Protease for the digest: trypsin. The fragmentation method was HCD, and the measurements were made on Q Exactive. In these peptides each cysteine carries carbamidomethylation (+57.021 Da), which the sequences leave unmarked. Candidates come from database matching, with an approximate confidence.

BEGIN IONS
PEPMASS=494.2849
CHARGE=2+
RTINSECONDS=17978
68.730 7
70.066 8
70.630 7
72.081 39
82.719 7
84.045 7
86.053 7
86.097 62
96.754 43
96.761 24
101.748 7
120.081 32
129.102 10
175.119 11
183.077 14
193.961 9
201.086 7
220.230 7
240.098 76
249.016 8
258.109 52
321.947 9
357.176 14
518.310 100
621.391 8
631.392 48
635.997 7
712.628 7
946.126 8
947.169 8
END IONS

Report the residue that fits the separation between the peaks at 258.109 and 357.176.
The gap amounts to 99.067; the matching residue is valine (V) at residue mass 99.068.

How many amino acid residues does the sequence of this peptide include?
It contains 9 residues.

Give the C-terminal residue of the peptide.
Arginine, i.e. R.

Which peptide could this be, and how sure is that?
[Acetyl]-ASGVLPFVR
Reliability: 0.99
Alternative assignments: -

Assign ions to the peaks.
70.066	imm P
72.081	imm V
86.097	imm L/I
120.081	imm F
175.119	y1
183.077	b2-H2O
201.086	b2
240.098	b3-H2O
258.109	b3
357.176	b4
518.310	y4
631.392	y5

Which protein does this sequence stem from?
Gelsolin-like domain-containing protein (TRIADDRAFT_31139, B3S8E5, Trichoplax adhaerens), residues 2 to 10.

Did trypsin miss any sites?
No.